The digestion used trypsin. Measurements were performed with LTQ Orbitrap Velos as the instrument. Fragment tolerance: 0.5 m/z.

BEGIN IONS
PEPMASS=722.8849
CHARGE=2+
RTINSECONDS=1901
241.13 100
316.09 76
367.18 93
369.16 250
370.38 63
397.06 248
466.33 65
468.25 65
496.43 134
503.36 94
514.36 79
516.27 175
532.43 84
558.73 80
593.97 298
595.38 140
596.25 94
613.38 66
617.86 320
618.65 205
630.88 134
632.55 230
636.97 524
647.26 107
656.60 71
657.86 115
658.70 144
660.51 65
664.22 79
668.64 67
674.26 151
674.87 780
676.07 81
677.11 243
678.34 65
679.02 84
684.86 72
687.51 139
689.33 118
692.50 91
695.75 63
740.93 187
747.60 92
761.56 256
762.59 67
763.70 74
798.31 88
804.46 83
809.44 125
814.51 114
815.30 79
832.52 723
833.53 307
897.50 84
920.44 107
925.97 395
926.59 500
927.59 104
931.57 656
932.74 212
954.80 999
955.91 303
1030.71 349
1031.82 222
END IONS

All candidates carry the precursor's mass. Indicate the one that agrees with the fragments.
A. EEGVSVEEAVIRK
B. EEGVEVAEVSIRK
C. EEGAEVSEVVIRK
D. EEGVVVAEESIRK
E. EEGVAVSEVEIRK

Answer: D (EEGVVVAEESIRK).

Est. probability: 0.99
Annotation: 832.52 -> y7 | 931.57 -> y8 | 1030.71 -> y9 | 833.53 -> y7 M+1 | 593.97 -> y11^2 | 761.56 -> y6 | 632.55 -> y5 | 1031.82 -> y9 M+1 | 932.74 -> y8 M+1 | 658.70 -> y12^2 | 595.38 -> b6-18 | 496.43 -> b5-18 | 814.51 -> y7-18 | 241.13 -> b2-18 | 503.36 -> y4 | 514.36 -> b5 | 316.09 -> b3 | 762.59 -> y6 M+1 | 613.38 -> b6 | 466.33 -> y8^2